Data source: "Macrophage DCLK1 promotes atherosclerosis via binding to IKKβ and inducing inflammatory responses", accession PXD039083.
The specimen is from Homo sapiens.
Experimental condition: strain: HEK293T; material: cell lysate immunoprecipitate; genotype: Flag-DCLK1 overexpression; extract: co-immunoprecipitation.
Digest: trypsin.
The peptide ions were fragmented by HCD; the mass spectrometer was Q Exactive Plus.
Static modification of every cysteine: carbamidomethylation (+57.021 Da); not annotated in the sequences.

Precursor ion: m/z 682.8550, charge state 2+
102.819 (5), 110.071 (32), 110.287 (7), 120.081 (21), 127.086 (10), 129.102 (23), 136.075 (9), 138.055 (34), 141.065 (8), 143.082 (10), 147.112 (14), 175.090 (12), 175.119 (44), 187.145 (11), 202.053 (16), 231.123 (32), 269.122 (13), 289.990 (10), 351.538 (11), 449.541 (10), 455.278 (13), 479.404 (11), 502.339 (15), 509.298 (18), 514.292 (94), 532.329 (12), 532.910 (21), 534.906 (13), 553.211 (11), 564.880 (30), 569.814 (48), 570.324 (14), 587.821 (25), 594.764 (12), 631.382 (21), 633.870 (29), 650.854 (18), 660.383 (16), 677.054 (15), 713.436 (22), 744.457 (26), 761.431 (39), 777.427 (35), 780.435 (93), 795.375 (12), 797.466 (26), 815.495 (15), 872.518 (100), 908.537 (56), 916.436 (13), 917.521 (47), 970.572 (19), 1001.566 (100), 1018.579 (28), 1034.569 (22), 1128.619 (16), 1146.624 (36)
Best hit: AM[Oxidation]QTGVTGIMIAR
Certainty: 99%
PTMs: oxidation on M2
Mass error: +0.2 ppm
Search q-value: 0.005
Protein: tRNA-dihydrouridine(47) synthase [NAD(P)(+)]-like (DUS3L, Q96G46)
Organism: Homo sapiens
Observed mass: 1363.695 Da
Residues the ladder does not order: A1-M2, G5-V6, G8-A12
Explained peaks: y1 (175.119), precursor-CH4SO^2 (650.854), y6 (660.383), y7 (761.431), y9 (917.521), y10 (1018.579), y11-H2O (1128.619), y11 (1146.624)